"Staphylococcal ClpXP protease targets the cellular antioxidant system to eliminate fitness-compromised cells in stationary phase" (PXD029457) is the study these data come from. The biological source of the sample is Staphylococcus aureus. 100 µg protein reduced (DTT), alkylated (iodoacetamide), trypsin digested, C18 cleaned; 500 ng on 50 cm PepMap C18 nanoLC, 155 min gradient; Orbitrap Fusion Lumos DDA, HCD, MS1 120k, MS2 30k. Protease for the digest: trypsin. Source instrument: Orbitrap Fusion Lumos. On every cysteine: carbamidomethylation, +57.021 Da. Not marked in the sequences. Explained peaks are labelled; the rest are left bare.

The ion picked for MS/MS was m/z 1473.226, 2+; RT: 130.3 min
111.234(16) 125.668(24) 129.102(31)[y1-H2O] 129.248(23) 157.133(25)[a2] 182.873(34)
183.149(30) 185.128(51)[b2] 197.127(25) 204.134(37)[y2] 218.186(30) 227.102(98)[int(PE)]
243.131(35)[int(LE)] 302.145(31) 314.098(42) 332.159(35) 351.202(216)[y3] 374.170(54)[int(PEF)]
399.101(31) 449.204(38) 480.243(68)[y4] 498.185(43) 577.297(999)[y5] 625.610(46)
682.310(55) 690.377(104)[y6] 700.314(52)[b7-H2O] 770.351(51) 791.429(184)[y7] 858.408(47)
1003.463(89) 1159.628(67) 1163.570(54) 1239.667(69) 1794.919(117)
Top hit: ALESDTTFSSIGATIADNFNVTLPEFGK
Assignment confidence: 0.90
Modified residues: none | Explained intensity: 66% | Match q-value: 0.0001 | Protein match: Phosphopentomutase (deoB, P63925) | Location: 358-385 | Observed mass: 2944.437 Da | Stretches of unproven order: A1-L2, E3-V21, G27-K28